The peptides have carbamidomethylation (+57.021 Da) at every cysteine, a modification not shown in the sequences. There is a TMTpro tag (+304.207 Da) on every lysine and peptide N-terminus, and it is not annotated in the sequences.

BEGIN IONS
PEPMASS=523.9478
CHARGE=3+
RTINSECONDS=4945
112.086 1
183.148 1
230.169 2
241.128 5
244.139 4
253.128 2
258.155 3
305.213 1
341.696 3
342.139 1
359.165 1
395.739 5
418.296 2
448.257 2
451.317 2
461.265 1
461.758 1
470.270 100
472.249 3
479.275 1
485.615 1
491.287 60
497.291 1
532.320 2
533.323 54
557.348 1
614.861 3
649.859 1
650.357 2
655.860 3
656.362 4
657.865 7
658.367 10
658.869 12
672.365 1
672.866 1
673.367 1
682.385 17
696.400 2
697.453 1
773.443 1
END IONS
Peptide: LDTRPILDS(+79.97)R (99%)
Mods: phosphorylation on S9
Molecular formula: C58[13C]7H114N17[15N]2O23P
Theoretical neutral mass: 1568.8248 Da
Precursor error: -2.1 ppm
Intensity explained: 79%
Cleavages seen: 5 of 9
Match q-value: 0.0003
Fragment matches:
418.296	b1
533.323	b2
395.739	b4^2
557.348	b7^2
614.861	b8^2
244.139	y2-H3PO4
359.165	y3-H3PO4
472.249	y4-H3PO4
682.385	y6-H3PO4
341.696	y6-H3PO4^2
470.270	y8-H3PO4^2
773.443	b4-NH3
491.287	precursor-H3PO4^3
258.155	int. TR
112.086	R-NH3 immonium
305.213	tag ion

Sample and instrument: The sample: fraction: 1. The proteins were cleaved with trypsin. Spectra were acquired by HCD fragmentation.